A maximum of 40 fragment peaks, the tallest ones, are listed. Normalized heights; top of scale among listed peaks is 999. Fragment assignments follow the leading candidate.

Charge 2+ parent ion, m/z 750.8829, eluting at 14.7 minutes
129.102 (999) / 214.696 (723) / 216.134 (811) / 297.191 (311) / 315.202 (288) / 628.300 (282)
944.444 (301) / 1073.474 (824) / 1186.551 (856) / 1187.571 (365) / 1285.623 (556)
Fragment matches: 628.30 y5, 944.44 y8 +STQ, 1073.47 y9 +E, 1186.55 y10 +L, 1285.62 y11 +V, 216.13 b2 +SK, 315.20 b3 +V, 297.19 b3-H2O
Best hit: SKVLESTQGHQMR
P(correct): 90%
Modifications: none
Elemental formula: C61H105N21O21S
Calculated monoisotopic mass: 1499.7515 Da
Cleavages seen: 5 of 12
From protein: Coactosin-like protein (DPMN_149713, A0A9D4J1C8)
Position in protein: 143-155

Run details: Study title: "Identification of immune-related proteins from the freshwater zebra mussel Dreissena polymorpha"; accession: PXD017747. The sample was obtained from Dreissena polymorpha. Enzyme used for proteolysis: trypsin. Note that the instrument was Q Exactive HF.